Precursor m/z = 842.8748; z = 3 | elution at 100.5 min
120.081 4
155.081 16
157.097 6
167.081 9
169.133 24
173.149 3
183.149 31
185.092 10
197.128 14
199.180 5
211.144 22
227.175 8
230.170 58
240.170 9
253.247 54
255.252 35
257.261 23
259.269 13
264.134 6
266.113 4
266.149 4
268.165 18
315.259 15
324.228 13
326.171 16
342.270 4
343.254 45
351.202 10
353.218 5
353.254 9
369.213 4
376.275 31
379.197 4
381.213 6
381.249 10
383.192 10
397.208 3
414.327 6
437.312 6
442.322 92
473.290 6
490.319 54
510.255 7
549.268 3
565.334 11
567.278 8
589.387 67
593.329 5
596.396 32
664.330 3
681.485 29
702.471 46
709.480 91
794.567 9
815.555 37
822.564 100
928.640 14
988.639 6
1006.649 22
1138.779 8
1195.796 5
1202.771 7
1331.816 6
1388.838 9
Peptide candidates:
1. [TMT6plex]-IVPGLLPSPVEGPIILIVNK[TMT6plex] | secure
Modifications: a TMT 6/10/11-plex tag on the N-terminus and a TMT 6/10/11-plex tag on K20
Chemical formula: C115[13C]8H210N24[15N]2O29
Monoisotopic mass: 2525.5966 Da
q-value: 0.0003
Species: Pisum sativum
Measured neutral mass: 2525.603 Da
Fragment annotation:
120.081 4 ?
155.081 16 internal PG
157.097 6 internal PS-CO
167.081 9 internal PS-H2O
169.133 24 internal VP-CO
173.149 3 ?
183.149 31 internal LP-CO
185.092 10 internal PS
197.128 14 internal VP
199.180 5 internal LL-CO
211.144 22 internal LP
227.175 8 internal LL
230.170 58 whole tag
240.170 9 ?
253.247 54 ?
255.252 35 ?
257.261 23 ?
259.269 13 ?
264.134 6 ?
266.113 4 ?
266.149 4 ?
268.165 18 internal PGL
315.259 15 a1
324.228 13 internal LLP
326.171 16 internal PVE
342.270 4 ?
343.254 45 b1
351.202 10 ?
353.218 5 ?
353.254 9 ?
369.213 4 ?
376.275 31 y1
379.197 4 ?
381.213 6 internal PSPV
381.249 10 internal PGLL
383.192 10 internal PVEG
397.208 3 internal EGPI
414.327 6 a2
437.312 6 internal PIIL
442.322 92 b2
473.290 6 y2-NH3
490.319 54 y2
510.255 7 internal PSPVE
549.268 3 ?
565.334 11 internal PGLLPS
567.278 8 internal PSPVEG
589.387 67 y3
593.329 5 internal PVEGPI
596.396 32 b4
664.330 3 ?
681.485 29 a5
702.471 46 y4
709.480 91 b5
794.567 9 a6
815.555 37 y5
822.564 100 b6
928.640 14 y6
988.639 6 b8-H2O
1006.649 22 b8
1138.779 8 y8
1195.796 5 y9
1202.771 7 b10
1331.816 6 b11
1388.838 9 b12

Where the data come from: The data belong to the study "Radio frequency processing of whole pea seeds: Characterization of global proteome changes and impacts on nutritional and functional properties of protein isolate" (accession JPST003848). Sampled organism(s): Lathyrus oleraceus subsp. oleraceus. The sample: material: seed protein isolate. Enzyme: trypsin. Measured on Q Exactive.